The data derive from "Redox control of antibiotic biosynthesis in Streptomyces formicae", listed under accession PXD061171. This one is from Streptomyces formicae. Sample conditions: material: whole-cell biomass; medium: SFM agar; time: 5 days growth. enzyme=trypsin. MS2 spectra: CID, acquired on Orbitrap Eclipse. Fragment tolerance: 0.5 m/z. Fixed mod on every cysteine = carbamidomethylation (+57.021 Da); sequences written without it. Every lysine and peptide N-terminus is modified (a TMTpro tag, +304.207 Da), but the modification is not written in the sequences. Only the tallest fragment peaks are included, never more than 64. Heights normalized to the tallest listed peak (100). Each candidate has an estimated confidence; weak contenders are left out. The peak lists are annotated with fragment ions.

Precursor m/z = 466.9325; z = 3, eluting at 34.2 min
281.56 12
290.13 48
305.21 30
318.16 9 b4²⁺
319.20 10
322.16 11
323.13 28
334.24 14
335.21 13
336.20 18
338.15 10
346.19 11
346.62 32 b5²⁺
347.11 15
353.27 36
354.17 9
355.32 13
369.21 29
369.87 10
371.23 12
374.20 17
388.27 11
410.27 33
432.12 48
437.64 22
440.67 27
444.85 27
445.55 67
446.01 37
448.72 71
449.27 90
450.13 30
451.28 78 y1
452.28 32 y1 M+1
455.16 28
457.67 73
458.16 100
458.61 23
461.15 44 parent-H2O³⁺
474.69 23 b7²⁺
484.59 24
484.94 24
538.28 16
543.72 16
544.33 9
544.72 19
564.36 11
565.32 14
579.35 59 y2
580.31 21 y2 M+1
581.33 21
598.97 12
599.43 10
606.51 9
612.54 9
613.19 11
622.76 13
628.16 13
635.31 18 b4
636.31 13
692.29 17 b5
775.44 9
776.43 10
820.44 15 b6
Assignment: DTGGGQQK
How sure: probable
Also possible: none in contention
Mods: only the fixed ones | Calculated mass: 1397.7760 Da | Mass error: -0.2 ppm | Intensity explained: 21% | Backbone bonds with an ion: 4 of 7 | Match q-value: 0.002 | Source protein: Prokaryotic ubiquitin-like protein Pup (pup, A0A291Q4N8) | Taxon: Streptomyces formicae | Residues the ladder does not order: D1-G4